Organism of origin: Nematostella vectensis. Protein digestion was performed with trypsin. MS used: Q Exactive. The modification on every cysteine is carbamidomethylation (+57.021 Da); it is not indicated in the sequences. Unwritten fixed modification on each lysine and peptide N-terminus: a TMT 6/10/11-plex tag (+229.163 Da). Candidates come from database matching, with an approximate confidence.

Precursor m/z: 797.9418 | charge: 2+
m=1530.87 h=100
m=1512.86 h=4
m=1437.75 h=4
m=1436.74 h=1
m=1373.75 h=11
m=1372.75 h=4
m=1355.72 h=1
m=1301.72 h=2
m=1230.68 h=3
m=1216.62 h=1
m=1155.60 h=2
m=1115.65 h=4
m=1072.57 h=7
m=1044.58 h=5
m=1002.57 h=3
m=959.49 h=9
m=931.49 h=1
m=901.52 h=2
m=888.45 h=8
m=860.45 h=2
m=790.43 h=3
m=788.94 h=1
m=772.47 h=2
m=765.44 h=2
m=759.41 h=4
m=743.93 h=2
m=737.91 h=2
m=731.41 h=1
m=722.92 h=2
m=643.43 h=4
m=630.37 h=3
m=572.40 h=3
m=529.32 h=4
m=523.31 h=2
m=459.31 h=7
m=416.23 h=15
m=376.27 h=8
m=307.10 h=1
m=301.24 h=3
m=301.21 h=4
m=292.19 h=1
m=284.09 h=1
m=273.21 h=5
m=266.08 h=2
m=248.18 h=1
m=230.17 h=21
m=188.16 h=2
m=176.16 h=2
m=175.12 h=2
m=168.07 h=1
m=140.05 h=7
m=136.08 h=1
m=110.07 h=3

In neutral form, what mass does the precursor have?
Subtract 1.00728 from the m/z and multiply the result by 2: 1593.869 Da.

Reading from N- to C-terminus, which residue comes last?
That is lysine (K).

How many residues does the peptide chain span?
10 residues in total.

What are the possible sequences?
ADLTEEAIM(+15.99)K
Estimated confidence: near certain
Other possibilities: none

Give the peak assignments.
intact tag = 230.17, b2 = 416.23, b7 = 959.49, b6 = 888.45, y1 = 376.27, y2-CH4SO = 459.31, b8 = 1072.57, a1 = 273.21, a8 = 1044.58, b5 = 759.41, y4-CH4SO = 643.43, b1 = 301.21, y8-CH4SO = 1115.65, b3 = 529.32, y7-CH4SO = 1002.57, b4 = 630.37, y3-CH4SO = 572.40, y9-CH4SO = 1230.68, y6-CH4SO = 901.52, y5-CH4SO = 772.47, y2 = 523.31, a6 = 860.45, parent-H2O++ = 788.94, a5 = 731.41, a7 = 931.49

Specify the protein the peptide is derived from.
Coactosin-like protein (NEMVEDRAFT_v1g199483, A7RMX1), residues 125 to 134.

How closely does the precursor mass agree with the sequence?
Compared with the calculated m/z (797.9418), the error amounts to +0.1 ppm.

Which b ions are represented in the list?
b1, b2, b3, b4, b5, b6, b7 and b8.